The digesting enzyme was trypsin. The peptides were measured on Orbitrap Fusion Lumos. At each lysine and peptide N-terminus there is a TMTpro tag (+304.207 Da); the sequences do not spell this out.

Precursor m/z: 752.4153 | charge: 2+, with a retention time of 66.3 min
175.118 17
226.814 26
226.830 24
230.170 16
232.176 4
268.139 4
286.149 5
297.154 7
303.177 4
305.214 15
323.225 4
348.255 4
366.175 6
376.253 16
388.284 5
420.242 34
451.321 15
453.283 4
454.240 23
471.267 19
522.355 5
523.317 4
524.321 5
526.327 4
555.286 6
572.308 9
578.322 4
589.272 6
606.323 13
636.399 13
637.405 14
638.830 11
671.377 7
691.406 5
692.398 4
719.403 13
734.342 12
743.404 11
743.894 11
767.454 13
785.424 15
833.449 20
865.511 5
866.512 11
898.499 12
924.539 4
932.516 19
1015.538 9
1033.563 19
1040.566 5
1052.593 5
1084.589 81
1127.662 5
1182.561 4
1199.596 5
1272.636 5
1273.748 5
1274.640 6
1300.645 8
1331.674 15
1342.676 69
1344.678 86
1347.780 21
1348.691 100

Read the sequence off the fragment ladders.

For precursor m/z 752.4153 and charge 2+: neutral mass 1502.816 Da.

y-ion series, C-terminus onward, starting at 19.018 (water plus a proton):
y1 175.118: +156.100 = R
y2 303.177: +128.059 = Q
y4 471.267: +168.090 = tentatively A + P, order unknown
y5 572.308: +101.041 = T
y6 671.377: +99.069 = V
y7 785.424: +114.047 = N
y9 1084.589: +299.165 = tentatively L/I + W, order unknown
Step from the last y ion to MH+: 419.23 = D with the terminal +304.21

b series, N-terminal end first, starting from the mass of a proton (1.007):
b1 420.242: +419.235 = D with the terminal +304.21
b2 606.323: +186.081 = W
b3 719.403: +113.080 = L/I
b4 833.449: +114.046 = N
b5 932.516: +99.067 = V
b6 1033.563: +101.047 = T

That gives DWLNVT<168.090>QR; these steps do not settle the rest. L stands for leucine or isoleucine, which have the same mass.

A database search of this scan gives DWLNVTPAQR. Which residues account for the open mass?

PA accounts for the 168.090 gap (calc. 168.090).
Total: 1502.817 Da calculated, 1502.816 Da from the precursor.

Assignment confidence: 0.99
What each peak is:
175.118 → y1
286.149 → y2-NH3
297.154 → internal PAQ
303.177 → y2
305.214 → whole tag
420.242 → b1
454.240 → y4-NH3
471.267 → y4
555.286 → y5-NH3
572.308 → y5
578.322 → a2
606.323 → b2
671.377 → y6
691.406 → a3
719.403 → b3
743.404 → precursor-H2O++
743.894 → precursor-NH3++
785.424 → y7
833.449 → b4
932.516 → b5
1033.563 → b6
1084.589 → y9